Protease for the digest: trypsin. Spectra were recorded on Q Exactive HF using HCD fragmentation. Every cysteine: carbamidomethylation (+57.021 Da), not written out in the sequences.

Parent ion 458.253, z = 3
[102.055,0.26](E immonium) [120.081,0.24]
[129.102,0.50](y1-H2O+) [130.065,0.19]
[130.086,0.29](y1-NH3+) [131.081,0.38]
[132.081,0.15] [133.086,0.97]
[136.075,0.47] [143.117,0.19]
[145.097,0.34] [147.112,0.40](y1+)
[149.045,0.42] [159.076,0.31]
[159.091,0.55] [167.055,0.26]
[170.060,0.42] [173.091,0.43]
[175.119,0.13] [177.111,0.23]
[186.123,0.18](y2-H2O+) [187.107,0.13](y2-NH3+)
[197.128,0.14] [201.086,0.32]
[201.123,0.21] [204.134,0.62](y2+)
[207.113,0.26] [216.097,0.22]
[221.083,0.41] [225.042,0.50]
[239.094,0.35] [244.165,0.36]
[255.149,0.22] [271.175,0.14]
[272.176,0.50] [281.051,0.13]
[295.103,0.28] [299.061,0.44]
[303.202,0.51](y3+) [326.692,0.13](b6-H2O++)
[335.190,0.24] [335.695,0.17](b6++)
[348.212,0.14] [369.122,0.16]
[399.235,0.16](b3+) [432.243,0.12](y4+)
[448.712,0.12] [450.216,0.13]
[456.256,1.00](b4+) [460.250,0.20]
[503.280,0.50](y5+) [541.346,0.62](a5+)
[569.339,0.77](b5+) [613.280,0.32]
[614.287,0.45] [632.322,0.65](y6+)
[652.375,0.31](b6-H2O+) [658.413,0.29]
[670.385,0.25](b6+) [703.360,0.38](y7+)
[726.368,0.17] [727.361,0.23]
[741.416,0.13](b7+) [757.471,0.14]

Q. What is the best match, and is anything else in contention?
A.
1. RIEGITAEAEVGK (very strong)
Further peaks fit a co-eluting peptide: WIYDTSK, 2+, precursor 456.73. Ions: y3+ 335.190, y4+ 450.216, y5+ 613.280, y6+ 726.368